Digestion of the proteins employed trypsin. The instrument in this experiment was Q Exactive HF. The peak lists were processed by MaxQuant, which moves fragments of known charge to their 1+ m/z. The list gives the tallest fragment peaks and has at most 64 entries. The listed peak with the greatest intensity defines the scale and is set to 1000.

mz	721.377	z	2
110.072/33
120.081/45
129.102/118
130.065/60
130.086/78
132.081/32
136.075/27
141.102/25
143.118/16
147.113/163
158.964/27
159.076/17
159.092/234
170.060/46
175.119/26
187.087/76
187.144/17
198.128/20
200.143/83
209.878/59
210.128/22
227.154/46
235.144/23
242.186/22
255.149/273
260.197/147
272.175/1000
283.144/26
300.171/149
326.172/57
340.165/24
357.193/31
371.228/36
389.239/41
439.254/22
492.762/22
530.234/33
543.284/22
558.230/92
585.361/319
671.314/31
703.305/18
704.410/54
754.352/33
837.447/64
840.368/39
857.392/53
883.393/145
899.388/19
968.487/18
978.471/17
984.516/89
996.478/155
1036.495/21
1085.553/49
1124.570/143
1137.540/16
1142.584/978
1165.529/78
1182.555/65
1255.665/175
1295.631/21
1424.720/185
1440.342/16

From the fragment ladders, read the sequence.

In neutral form, the 2+ precursor at m/z 721.377 has a mass of 1440.739 Da.

y ladder (C-terminus first), start = water + proton (19.018):
y1 147.113: +128.095 = K
y2 260.197: +113.084 = L/I
y3 389.239: +129.042 = E
y5 585.361: +196.122 = tentatively P + V, order unknown
y7 837.447: +252.086 = tentatively D + H, order unknown
y8 984.516: +147.069 = F
y9 1085.553: +101.037 = T
y10 1142.584: +57.031 = G
y11 1255.665: +113.081 = L/I
Taking the last y ion from MH+ leaves 186.08 = W

b ions: N-terminus first, starting mass one proton (1.007):
b2 300.171: +299.164 = tentatively L/I + W, order unknown
b3 357.193: +57.022 = G
b ion 857.392: +500.199 = residues not identified by this step
b ion 1182.555: +325.163 = residues not identified by this step
b ion 1295.631: +113.076 = L/I
From: last b ion; to: whole peptide (MH+ - H2O); difference: 128.11 = K

These singly charged ions give only part of the sequence: WLGTF<gap 252.086><gap 196.122>ELK. L is written for L/I.

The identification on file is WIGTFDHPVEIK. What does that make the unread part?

DH weighs 252.086, for the gap of 252.086.
PV weighs 196.121, for the gap of 196.122.
Its calculated mass is 1440.740 Da, and the precursor gives 1440.739.

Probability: 0.99
Assignments:
110.07 → imm H
120.08 → imm F
129.10 → y1-H2O
130.09 → y1-NH3
147.11 → y1
159.08 → GT internal
159.09 → imm W
242.19 → y2-H2O
260.20 → y2
272.18 → a2
300.17 → b2
326.17 → PVE internal
357.19 → b3
371.23 → y3-H2O
389.24 → y3
439.25 → PVEI internal
492.76 → y8++
543.28 → y9++
585.36 → y5
704.41 → y6-H2O
837.45 → y7
857.39 → b7
984.52 → y8
1085.55 → y9
1124.57 → y10-H2O
1142.58 → y10
1182.56 → b10
1255.67 → y11
1295.63 → b11